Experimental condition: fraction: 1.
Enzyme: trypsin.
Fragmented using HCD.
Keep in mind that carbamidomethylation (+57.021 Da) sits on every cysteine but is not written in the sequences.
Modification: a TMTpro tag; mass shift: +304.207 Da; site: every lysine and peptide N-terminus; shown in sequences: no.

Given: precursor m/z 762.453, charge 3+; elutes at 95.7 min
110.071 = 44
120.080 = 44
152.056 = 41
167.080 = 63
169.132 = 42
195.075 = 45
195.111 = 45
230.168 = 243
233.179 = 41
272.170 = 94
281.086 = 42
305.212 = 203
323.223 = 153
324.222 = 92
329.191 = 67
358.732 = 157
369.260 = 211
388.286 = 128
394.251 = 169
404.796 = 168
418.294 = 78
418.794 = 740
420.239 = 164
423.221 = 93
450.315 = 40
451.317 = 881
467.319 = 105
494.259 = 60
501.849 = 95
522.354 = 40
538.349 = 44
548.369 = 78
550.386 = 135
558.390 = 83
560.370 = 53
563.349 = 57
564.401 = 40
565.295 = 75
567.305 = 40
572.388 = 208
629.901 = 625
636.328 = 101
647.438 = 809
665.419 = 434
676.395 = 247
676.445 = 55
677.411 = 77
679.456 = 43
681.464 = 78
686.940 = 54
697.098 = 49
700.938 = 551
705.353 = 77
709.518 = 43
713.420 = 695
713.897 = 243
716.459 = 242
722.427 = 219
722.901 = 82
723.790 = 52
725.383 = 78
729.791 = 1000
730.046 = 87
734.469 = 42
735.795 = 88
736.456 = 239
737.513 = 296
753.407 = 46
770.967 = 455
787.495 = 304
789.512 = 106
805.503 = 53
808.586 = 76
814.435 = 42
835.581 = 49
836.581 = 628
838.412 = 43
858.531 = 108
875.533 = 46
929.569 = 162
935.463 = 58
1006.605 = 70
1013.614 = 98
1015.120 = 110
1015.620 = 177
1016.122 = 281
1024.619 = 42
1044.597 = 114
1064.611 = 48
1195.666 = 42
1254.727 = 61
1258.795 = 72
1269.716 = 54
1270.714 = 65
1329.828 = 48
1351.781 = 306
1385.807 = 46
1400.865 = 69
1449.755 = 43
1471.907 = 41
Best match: KVPPIDAAAS[Phospho]PVK 0.99
Mods: phosphorylation on S10
Calculated mass: 2284.3378 Da
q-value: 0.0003
Peak labels: 195.11 int. PP; 305.21 whole tag; 324.22 y3(2+); 358.73 y4-H3PO4(2+); 369.26 b1(2+); 394.25 y5-H3PO4(2+); 418.79 b2(2+); 423.22 int. PPID; 451.32 y1; 467.32 b3(2+); 494.26 int. PPIDA; 550.39 y2; 565.30 int. PPIDAA; 572.39 b5(2+); 629.90 b6(2+); 647.44 y3; 665.42 b7(2+); 676.40 y11-H3PO4(2+); 700.94 b8(2+); 709.52 a1; 716.46 y4-H3PO4; 725.38 y11(2+); 729.79 precursor-H3PO4(3+); 736.46 b9(2+); 737.51 b1; 770.97 b10-H3PO4(2+); 787.50 y5-H3PO4; 808.59 a2; 814.44 y4; 836.58 b2; 858.53 y6-H3PO4; 929.57 y7-H3PO4; 1044.60 y8-H3PO4; 1254.73 y10-H3PO4; 1258.80 b6; 1329.83 b7; 1351.78 y11-H3PO4; 1400.87 b8; 1449.76 y11; 1471.91 b9